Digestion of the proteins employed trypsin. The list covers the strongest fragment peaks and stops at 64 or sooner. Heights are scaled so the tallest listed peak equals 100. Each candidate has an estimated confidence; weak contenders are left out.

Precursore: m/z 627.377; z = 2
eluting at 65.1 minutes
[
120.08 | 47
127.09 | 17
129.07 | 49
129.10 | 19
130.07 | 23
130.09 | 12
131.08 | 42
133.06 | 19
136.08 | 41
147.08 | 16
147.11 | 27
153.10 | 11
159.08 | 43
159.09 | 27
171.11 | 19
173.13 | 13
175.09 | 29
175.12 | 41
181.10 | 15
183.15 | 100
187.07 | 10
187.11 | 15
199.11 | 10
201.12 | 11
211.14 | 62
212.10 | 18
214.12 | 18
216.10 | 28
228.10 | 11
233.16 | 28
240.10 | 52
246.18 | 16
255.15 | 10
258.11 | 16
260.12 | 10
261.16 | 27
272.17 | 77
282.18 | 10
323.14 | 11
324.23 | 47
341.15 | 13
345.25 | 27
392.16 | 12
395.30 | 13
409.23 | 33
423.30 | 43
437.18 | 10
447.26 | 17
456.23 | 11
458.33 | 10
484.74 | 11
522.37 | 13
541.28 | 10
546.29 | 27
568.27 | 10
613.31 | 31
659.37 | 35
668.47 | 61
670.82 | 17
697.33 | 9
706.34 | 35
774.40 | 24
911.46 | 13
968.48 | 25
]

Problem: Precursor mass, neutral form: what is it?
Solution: 1252.739 Da. Working: subtract the proton mass 1.00728 from the m/z, then multiply by 2.

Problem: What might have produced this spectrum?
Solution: EQTNIPLIVVK
Confidence: firm

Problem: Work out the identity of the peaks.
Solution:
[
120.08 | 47 unknown
127.09 | 17 unknown
129.07 | 49 unknown
129.10 | 19 y1-H2O+
130.07 | 23 unknown
130.09 | 12 y1-NH3+
131.08 | 42 unknown
133.06 | 19 unknown
136.08 | 41 unknown
147.08 | 16 unknown
147.11 | 27 y1+
153.10 | 11 unknown
159.08 | 43 unknown
159.09 | 27 unknown
171.11 | 19 unknown
173.13 | 13 unknown
175.09 | 29 unknown
175.12 | 41 unknown
181.10 | 15 unknown
183.15 | 100 unknown
187.07 | 10 unknown
187.11 | 15 unknown
199.11 | 10 unknown
201.12 | 11 unknown
211.14 | 62 unknown
212.10 | 18 unknown
214.12 | 18 unknown
216.10 | 28 unknown
228.10 | 11 unknown
233.16 | 28 unknown
240.10 | 52 b2-H2O+
246.18 | 16 y2+
255.15 | 10 unknown
258.11 | 16 b2+
260.12 | 10 unknown
261.16 | 27 unknown
272.17 | 77 unknown
282.18 | 10 unknown
323.14 | 11 unknown
324.23 | 47 unknown
341.15 | 13 b3-H2O+
345.25 | 27 y3+
392.16 | 12 unknown
395.30 | 13 unknown
409.23 | 33 unknown
423.30 | 43 unknown
437.18 | 10 unknown
447.26 | 17 unknown
456.23 | 11 unknown
458.33 | 10 y4+
484.74 | 11 unknown
522.37 | 13 unknown
541.28 | 10 unknown
546.29 | 27 unknown
568.27 | 10 b5-H2O+
613.31 | 31 unknown
659.37 | 35 unknown
668.47 | 61 y6+
670.82 | 17 unknown
697.33 | 9 unknown
706.34 | 35 unknown
774.40 | 24 unknown
911.46 | 13 unknown
968.48 | 25 unknown
]